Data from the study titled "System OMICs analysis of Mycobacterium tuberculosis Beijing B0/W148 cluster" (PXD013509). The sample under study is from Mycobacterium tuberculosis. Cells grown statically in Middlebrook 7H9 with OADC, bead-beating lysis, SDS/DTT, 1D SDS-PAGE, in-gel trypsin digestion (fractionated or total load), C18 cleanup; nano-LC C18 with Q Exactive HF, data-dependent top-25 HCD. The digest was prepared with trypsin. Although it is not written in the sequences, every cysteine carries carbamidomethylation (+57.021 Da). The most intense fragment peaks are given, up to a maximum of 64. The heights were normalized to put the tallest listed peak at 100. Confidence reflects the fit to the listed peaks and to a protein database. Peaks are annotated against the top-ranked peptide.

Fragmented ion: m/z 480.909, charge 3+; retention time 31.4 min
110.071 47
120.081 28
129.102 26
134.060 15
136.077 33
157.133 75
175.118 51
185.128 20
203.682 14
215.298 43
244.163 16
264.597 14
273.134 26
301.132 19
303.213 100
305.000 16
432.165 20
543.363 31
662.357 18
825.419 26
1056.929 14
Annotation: 110.07 H immonium, 120.08 F immonium, 136.08 Y immonium, 157.13 a2, 175.12 y1, 185.13 b2, 303.21 y2, 432.17 MYH internal, 662.36 y5, 825.42 y6
Candidate: ALMYHYFPDKR - firm
PTMs: none
Chemical formula: C68H97N17O16S
Cleavages seen: 5 of 10
Order not fixed by the main ion series: A1-L2, M3-H5, F7-D9